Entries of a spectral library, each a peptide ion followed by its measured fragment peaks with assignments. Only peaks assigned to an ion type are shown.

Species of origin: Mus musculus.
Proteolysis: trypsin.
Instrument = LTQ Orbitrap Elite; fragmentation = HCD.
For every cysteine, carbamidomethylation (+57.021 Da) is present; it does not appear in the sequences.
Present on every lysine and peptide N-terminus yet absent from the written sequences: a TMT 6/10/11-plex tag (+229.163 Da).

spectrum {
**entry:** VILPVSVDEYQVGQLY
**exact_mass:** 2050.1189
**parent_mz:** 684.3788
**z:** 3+
(101.071;0.07) (Q immonium)
(136.076;0.46) (Y immonium)
(182.081;0.14) (y1)
(230.171;0.24) (cleaved tag)
(285.156;0.06) (int QVG)
(295.164;0.05) (y2)
(301.243;0.08) (a1)
(302.134;0.08) (int SVD)
(329.239;0.20) (b1)
(442.322;0.41) (b2)
(555.406;1.00) (b3)
(652.459;0.05) (b4)
(820.548;0.14) (b6-H2O)
(838.557;0.11) (b6)
}
Est. probability: 99%

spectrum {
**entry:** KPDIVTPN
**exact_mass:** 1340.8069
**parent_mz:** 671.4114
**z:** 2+
(133.061;0.12) (y1)
(171.113;0.05) (int TP-CO)
(199.108;0.08) (int TP)
(213.087;0.25) (y2-NH3)
(230.114;1.00) (y2)
(230.170;0.56) (cleaved tag)
(326.171;0.06) (int PDI)
(331.162;0.13) (y3)
(456.800;0.54) (b4++)
(506.334;0.40) (b5++)
(547.854;0.16) (b6-H2O++)
(556.856;0.14) (b6++)
(559.432;0.16) (a1)
(587.428;0.54) (b1)
(799.509;0.66) (b3)
(884.594;0.05) (a4)
(912.592;0.28) (b4)
(983.659;0.08) (a5)
(1011.664;0.14) (b5)
(1094.707;0.07) (b6-H2O)
}
Est. probability: 99%

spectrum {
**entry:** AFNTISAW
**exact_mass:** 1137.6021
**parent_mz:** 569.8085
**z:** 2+
(120.081;0.54) (F immonium)
(159.092;0.92) (W immonium)
(205.097;0.35) (y1)
(230.171;1.00) (cleaved tag)
(276.134;0.16) (y2)
(301.208;0.19) (b1)
(448.275;0.20) (b2)
(562.318;0.55) (b3)
(635.368;0.24) (a4)
(663.367;0.48) (b4)
(776.451;0.10) (b5)
(845.465;0.17) (b6-H2O)
}
Est. probability: 99%

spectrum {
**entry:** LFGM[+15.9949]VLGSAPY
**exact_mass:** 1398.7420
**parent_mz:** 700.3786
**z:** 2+
(120.081;0.05) (F immonium)
(136.075;0.03) (Y immonium)
(141.102;0.04) (int AP-CO)
(169.097;0.03) (int AP)
(171.113;0.02) (int LG)
(182.081;0.03) (y1)
(230.170;0.30) (cleaved tag)
(279.134;1.00) (y2)
(315.259;0.11) (a1)
(343.254;0.23) (b1)
(350.172;0.03) (y3)
(462.329;0.06) (a2)
(490.323;0.12) (b2)
(547.344;0.38) (b3)
(630.381;0.28) (b4-CH4SO)
(694.380;0.57) (b4)
(729.451;0.21) (b5-CH4SO)
(765.451;0.12) (a5)
(793.450;0.32) (b5)
(899.555;0.16) (b7-CH4SO)
(906.528;0.05) (b6)
(963.555;0.05) (b7)
(986.586;0.15) (b8-CH4SO)
(1022.593;0.03) (a8)
(1032.584;0.05) (b8-H2O)
(1050.586;0.05) (b8)
}
Est. probability: 99%

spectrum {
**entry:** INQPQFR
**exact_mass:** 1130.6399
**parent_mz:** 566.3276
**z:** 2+
(120.080;0.20) (F immonium)
(158.092;0.20) (y1-NH3)
(175.119;0.66) (y1)
(230.171;1.00) (cleaved tag)
(305.160;0.17) (y2-NH3)
(315.260;0.28) (a1)
(322.190;0.10) (y2)
(343.254;0.27) (b1)
(457.297;0.51) (b2)
(530.274;0.40) (y4-NH3)
(547.300;0.32) (y4)
(557.362;0.31) (a3)
(585.357;0.95) (b3)
(772.372;0.09) (y6-NH3)
(782.470;0.12) (a5)
(810.468;0.17) (b5)
}
Est. probability: 95%